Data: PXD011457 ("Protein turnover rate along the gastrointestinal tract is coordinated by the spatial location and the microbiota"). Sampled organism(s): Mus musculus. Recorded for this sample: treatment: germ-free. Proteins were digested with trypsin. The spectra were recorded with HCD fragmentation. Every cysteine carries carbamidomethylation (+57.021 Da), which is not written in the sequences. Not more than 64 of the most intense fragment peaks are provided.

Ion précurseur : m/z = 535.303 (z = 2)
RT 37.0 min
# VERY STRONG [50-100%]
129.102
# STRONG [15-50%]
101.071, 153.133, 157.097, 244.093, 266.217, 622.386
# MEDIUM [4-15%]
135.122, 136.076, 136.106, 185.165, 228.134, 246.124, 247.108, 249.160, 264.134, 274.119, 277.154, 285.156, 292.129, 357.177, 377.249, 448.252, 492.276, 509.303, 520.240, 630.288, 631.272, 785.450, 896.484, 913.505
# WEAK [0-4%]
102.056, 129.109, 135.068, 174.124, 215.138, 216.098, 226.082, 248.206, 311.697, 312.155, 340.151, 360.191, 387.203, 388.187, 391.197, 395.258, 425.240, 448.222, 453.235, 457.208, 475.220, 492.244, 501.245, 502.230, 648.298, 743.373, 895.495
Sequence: GVQYLNEIK[Label:13C(6)]
Reliability: high
Formula: C42[13C]6H78N12O15
Calculated monoisotopic mass: 1068.5911 Da
Bond coverage: 7 of 8
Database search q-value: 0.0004
From protein: Elongation factor 2 (Eef2, P58252)
Residues: 668-676
Peak labels: 153.13 -> y1; 266.22 -> y2; 395.26 -> y3; 509.30 -> y4; 622.39 -> y5; 311.70 -> y5++; 785.45 -> y6; 913.51 -> y7; 157.10 -> b2; 285.16 -> b3; 448.22 -> b4; 135.12 -> y1-H2O; 136.11 -> y1-NH3; 248.21 -> y2-H2O; 377.25 -> y3-H2O; 492.28 -> y4-NH3; 895.50 -> y7-H2O; 896.48 -> y7-NH3; 448.25 -> y7-H2O++; 129.10 -> a2; 216.10 -> internal NE-CO; 226.08 -> internal NE-H2O; 228.13 -> internal VQ; 244.09 -> internal NE; 249.16 -> internal YL-CO; 264.13 -> internal QY-CO; 277.15 -> internal YL; 292.13 -> internal QY; 357.18 -> internal LNE; 391.20 -> internal VQY; 520.24 -> internal YLNE; 101.07 -> Imm-Q; 102.06 -> Imm-E; 136.08 -> Imm-Y